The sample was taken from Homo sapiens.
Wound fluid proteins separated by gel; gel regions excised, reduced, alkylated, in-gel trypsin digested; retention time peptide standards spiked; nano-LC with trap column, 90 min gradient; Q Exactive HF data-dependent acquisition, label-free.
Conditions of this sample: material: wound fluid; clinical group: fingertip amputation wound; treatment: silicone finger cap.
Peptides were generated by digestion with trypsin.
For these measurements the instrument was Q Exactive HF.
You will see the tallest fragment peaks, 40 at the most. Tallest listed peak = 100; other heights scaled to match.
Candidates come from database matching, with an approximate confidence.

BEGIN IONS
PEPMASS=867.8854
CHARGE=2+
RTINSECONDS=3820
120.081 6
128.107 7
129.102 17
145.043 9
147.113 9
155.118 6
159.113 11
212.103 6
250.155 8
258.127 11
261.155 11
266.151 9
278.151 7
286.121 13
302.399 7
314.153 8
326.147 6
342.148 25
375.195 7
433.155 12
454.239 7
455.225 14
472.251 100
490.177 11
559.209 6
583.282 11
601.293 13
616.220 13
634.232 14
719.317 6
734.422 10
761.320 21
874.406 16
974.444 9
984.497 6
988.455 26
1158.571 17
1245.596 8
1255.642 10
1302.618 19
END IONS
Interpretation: [Formyl]-LC[Carbamidomethyl]MGSGLNLC[Carbamidomethyl]EPNNK (90%)
Modified residues: formylation on the N-terminus, carbamidomethylation on C2 and carbamidomethylation on C10; Formula: C69H115N21O25S3; Mass error: +1.6 ppm; Share of listed intensity explained: 70%; Backbone bonds with an ion: 12 of 14; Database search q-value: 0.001; Source protein: Serotransferrin (TF, P02787); Species: Homo sapiens; Observed mass: 1733.756 Da; Order taken from the database: L1-M3
Explained peaks: 472.251 (y4); 988.455 (y8); 761.320 (y6); 1302.618 (y12); 1158.571 (y10); 129.102 (y1-H2O); 874.406 (y7); 634.232 (b6); 455.225 (y4-NH3); 616.220 (b6-H2O); 601.293 (y5); 433.155 (b3); 583.282 (y5-H2O); 490.177 (b4); 261.155 (y2); 974.444 (b9); 147.113 (y1); 1245.596 (y11); 375.195 (y3); 454.239 (y4-H2O); 212.103 (internal PN); 559.209 (b5-H2O); 326.147 (internal PNN)